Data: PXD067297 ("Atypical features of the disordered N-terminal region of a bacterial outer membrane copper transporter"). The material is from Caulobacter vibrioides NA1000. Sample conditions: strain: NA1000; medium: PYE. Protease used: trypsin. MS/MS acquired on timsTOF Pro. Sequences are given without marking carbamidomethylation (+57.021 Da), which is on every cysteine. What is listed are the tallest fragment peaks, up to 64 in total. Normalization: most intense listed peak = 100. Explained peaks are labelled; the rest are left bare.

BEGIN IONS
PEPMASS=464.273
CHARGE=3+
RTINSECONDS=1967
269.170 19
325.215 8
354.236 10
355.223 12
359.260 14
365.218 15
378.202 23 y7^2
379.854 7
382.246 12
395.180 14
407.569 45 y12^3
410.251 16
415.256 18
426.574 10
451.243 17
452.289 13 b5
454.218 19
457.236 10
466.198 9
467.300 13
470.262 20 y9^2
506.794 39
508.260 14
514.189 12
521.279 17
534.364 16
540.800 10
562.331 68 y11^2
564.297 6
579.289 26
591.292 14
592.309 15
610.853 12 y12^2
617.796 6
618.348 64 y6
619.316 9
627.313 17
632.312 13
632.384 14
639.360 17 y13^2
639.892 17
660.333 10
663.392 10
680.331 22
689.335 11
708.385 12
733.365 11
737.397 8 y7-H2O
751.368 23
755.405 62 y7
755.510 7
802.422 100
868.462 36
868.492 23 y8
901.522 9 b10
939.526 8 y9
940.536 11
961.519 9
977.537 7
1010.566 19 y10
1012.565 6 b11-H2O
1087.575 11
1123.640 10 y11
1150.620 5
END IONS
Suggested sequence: LGPIAAIHGAETLK (0.99)
Modifications: none | Elemental formula: C63H107N17O18 | Source protein: Aminobenzoyl-glutamate transport protein (CCNA_00782, A0A0H3C6A0) | Position in protein: 389-402 | Protein's organism: Caulobacter vibrioides | Neutral mass: 1389.797 Da